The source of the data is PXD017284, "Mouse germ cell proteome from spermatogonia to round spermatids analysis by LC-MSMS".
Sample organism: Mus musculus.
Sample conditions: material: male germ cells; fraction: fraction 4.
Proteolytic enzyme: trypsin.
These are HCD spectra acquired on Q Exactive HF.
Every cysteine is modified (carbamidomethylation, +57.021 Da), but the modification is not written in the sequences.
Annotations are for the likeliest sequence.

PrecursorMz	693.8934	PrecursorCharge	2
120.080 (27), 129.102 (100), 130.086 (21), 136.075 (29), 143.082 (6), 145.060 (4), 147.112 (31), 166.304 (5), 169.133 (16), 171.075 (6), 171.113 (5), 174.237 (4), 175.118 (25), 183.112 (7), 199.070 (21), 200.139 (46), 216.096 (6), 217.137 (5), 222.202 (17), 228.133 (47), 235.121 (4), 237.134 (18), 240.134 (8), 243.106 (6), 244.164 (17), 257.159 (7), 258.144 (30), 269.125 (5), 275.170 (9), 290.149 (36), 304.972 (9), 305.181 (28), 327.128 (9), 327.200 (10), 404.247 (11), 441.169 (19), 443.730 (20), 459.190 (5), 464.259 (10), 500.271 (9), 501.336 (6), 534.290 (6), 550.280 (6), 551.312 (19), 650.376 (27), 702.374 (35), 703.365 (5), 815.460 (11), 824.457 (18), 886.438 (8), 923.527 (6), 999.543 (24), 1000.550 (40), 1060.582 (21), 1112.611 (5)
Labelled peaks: 147.112 y1 +K, 275.170 y2 +Q, 501.336 y4 +LI, 824.457 y7 +AHD, 923.527 y8 +V, 1060.582 y9 +H, 228.133 b2 +NL, 327.200 b3 +V, 464.259 b4 +H, 886.438 b8, 443.730 b8++, 999.543 b9 +L, 500.271 b9++, 1112.611 b10 +I, 129.102 y1-H2O, 130.086 y1-NH3, 257.159 y2-H2O, 258.144 y2-NH3, 200.139 a2
Possible sequences:
* NLVHVAHDLIQK: 0.99
Elemental formula: C62H103N19O17
Mass error: -4.1 ppm
Matched intensity: 46%
Bonds covered: 8 of 11
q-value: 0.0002
Organism: Mus musculus